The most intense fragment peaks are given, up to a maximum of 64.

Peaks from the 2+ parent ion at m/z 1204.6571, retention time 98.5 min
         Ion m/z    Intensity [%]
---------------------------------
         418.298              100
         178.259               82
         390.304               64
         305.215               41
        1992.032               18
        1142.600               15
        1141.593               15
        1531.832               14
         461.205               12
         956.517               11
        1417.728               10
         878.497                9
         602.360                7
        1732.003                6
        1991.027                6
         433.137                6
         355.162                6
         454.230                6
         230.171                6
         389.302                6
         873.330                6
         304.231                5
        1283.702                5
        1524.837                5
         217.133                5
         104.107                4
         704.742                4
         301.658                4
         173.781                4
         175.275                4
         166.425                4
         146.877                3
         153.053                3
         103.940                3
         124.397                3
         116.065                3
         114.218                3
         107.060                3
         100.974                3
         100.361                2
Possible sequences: {"[TMTpro]-IPFTDIYIGGAPQEVLQSR": "90%"}
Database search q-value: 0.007
Protein: Laminin subunit alpha-4 (Lama4, P97927)
Position in protein: 1163-1181
Peak identities:
* 305.215 = whole tag
* 355.162 = int(PQE)
* 390.304 = a1
* 418.298 = b1
* 454.230 = int(PQEV)
* 461.205 = int(PFTD)
* 602.360 = y5
* 878.497 = b5
* 956.517 = y8
* 1141.593 = y11
* 1142.600 = y11 iso1
* 1417.728 = y13
* 1531.832 = b12-H2O
* 1991.027 = y18

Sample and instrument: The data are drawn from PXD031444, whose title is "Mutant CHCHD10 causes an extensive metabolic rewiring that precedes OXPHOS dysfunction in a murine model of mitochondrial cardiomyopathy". Source organism: Mus musculus. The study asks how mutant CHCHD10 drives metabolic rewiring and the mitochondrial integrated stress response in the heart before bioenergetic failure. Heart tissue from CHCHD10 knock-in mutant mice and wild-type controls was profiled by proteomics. The protease used was trypsin. Instrument and fragmentation method: Orbitrap Fusion Lumos, HCD.